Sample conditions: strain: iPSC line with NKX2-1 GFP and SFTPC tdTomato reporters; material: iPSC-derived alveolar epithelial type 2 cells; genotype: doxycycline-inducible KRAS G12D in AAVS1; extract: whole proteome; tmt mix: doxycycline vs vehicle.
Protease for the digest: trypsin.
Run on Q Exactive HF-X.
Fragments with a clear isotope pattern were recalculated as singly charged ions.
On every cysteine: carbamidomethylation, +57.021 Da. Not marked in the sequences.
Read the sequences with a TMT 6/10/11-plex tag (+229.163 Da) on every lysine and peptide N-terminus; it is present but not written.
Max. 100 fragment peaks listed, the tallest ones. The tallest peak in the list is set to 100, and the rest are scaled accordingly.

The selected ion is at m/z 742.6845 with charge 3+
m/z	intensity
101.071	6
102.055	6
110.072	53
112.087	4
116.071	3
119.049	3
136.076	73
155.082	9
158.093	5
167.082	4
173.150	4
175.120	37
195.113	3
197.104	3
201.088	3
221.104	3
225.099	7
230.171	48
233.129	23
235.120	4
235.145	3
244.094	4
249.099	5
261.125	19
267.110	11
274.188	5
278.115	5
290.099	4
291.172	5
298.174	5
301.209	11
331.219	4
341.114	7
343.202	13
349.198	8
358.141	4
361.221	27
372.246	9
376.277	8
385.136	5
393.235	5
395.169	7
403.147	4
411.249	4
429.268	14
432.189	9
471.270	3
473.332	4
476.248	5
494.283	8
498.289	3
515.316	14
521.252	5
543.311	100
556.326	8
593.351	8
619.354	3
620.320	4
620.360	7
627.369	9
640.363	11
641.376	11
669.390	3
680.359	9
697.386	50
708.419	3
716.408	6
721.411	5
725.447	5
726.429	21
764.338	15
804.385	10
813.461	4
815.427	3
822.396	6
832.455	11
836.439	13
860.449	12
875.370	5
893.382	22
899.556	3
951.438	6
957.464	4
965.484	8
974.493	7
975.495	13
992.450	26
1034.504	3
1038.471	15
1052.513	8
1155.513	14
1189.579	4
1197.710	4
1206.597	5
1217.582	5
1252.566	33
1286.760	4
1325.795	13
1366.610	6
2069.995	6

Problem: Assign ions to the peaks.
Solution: 175.120 is y1 | 274.188 is y2 | 361.221 is y3 | 476.248 is y4 | 764.338 is y6 | 893.382 is y7 | 992.450 is y8 | 1155.513 is y9 | 1252.566 is y10 | 1366.610 is y11 | 301.209 is b1 | 372.246 is b2 | 429.268 is b3 | 543.311 is b4 | 640.363 is b5 | 697.386 is b6 | 860.449 is b7 | 974.493 is b8 | 158.093 is y1-NH3 | 875.370 is y7-H2O | 680.359 is b6-NH3 | 957.464 is b8-NH3 | 1217.582 is b10-NH3 | 515.316 is a4 | 669.390 is a6 | 832.455 is a7 | 155.082 is internal PG | 233.129 is internal PY-CO | 244.094 is internal QD | 261.125 is internal PY | 278.115 is internal YN | 432.189 is internal NPGY | 101.071 is immonium Q | 102.055 is immonium E | 112.087 is immonium R-NH3 | 136.076 is immonium Y | 230.171 is cleaved tag

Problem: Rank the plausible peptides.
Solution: AAGNPGYNPYVECQDSVR [almost certain, 99%]